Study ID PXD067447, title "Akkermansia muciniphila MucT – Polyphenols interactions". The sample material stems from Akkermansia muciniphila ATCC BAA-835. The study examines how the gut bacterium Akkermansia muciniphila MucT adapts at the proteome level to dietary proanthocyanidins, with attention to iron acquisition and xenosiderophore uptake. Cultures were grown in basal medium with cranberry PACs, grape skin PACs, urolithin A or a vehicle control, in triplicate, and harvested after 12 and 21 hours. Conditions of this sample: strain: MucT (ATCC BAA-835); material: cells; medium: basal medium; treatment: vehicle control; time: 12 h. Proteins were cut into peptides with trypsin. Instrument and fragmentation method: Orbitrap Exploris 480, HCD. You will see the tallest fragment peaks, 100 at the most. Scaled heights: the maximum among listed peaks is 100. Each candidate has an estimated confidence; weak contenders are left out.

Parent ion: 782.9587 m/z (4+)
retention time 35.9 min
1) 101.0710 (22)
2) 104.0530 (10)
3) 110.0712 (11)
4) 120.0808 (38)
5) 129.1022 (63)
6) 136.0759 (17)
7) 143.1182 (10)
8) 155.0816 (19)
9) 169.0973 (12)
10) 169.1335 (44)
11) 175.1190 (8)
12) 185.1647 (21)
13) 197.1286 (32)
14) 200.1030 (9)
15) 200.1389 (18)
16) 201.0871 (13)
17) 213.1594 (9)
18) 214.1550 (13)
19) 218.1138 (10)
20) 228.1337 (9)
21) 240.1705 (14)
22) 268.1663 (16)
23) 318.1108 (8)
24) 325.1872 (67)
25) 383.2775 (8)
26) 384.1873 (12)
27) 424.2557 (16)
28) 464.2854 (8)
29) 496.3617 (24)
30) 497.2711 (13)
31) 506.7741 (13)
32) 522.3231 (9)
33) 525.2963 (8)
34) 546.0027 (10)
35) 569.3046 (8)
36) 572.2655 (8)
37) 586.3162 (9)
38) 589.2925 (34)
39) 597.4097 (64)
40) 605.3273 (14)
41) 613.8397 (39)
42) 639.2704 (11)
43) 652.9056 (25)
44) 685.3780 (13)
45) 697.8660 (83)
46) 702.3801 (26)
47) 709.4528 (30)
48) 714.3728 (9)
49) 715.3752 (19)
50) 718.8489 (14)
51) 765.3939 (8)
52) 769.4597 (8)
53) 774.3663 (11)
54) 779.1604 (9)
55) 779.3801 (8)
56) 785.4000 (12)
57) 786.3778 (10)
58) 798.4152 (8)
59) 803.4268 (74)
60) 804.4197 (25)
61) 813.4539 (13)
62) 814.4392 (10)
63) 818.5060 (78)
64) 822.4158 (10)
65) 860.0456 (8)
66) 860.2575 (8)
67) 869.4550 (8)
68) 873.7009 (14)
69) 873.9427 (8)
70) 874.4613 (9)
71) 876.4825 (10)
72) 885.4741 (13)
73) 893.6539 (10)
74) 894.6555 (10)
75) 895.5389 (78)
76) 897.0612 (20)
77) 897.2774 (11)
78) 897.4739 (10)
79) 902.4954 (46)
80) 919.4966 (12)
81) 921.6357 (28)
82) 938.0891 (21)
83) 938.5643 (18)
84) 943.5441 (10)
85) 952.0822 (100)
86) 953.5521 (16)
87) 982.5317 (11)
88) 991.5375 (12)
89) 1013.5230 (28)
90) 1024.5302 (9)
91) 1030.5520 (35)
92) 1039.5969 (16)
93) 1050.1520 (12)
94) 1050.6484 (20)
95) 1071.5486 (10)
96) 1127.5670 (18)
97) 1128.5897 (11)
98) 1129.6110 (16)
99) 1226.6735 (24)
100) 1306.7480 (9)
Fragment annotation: {"218.1138": "y2", "589.2925": "y5", "702.3801": "y6", "803.4268": "y7", "902.4954": "y8", "1030.5520": "y9", "1129.6110": "y10", "1226.6735": "y11", "613.8397": "y11^2", "383.2775": "b3", "496.3617": "b4", "597.4097": "b5", "921.6357": "b8", "652.9056": "b12^2", "709.4528": "b13^2", "522.3231": "b14^3", "818.5060": "b15^2", "546.0027": "b15^3", "895.5389": "b17^2", "952.0822": "b18^2", "1050.1520": "b20^2", "200.1030": "y2-H2O", "201.0871": "y2-NH3", "572.2655": "y5-NH3", "885.4741": "y8-NH3", "1013.5230": "y9-NH3", "506.7741": "y9-H2O^2", "605.3273": "y11-NH3^2", "240.1705": "b4-NH3^2", "155.0816": "internal-PG", "169.0973": "internal-PA", "169.1335": "internal-VP-CO", "197.1286": "internal-VP", "200.1389": "internal-VQ-CO", "228.1337": "internal-VQ", "268.1663": "internal-VPA", "325.1872": "internal-PVQ", "384.1873": "internal-PASQ", "424.2557": "internal-PVQV", "464.2854": "internal-PGLPV", "497.2711": "internal-PASQI", "101.0710": "imm(Q)", "120.0808": "imm(F)", "1050.6484": "b20^2 13C"}
Candidates:
- RIIITPKVPASQIFAPGLPVQVTIKDQQA: 99%
Calculated monoisotopic mass: 3127.8121 Da
Mass error: -2.1 ppm
Intensity explained: 61%
Bonds covered: 17 of 28
Species: Akkermansia muciniphila
Measured neutral mass: 3127.806 Da